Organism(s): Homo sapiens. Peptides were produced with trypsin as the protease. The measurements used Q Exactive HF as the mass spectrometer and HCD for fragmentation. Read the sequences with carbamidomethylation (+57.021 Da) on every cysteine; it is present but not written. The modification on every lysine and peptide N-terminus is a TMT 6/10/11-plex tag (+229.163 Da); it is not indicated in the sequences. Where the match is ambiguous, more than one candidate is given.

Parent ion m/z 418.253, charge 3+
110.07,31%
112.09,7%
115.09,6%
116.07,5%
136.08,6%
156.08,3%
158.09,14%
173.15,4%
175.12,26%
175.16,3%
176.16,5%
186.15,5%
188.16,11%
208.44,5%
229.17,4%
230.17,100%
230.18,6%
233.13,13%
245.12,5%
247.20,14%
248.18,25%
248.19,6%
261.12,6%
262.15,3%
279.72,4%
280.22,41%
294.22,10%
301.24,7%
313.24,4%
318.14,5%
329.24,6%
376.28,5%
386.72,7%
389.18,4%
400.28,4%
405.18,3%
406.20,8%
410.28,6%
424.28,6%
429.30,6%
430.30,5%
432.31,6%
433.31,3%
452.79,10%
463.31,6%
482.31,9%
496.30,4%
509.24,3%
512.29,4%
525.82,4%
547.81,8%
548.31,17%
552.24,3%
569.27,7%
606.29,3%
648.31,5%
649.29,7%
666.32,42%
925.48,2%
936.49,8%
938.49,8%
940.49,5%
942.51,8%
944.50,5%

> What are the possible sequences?
- KPYGSSR, probability 0.99

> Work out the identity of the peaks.
| m/z | ion |
|---|---|
| 112.09 | imm R-NH3 |
| 136.08 | imm Y |
| 158.09 | y1-NH3 |
| 175.12 | y1 |
| 230.17 | tag ion |
| 245.12 | y2-NH3 |
| 262.15 | y2 |
| 294.22 | b1^2 |
| 318.14 | internal PYG |
| 389.18 | y4-NH3 |
| 405.18 | internal PYGS |
| 406.20 | y4 |
| 424.28 | b3^2 |
| 452.79 | b4^2 |
| 496.30 | b5^2 |
| 552.24 | y5-NH3 |
| 569.27 | y5 |
| 648.31 | y6-H2O |
| 649.29 | y6-NH3 |
| 666.32 | y6 |

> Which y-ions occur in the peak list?
y1, y2, y4, y5 and y6.

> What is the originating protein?
Mitochondrial fission regulator 1 (MTFR1, Q15390), residues 28 to 34.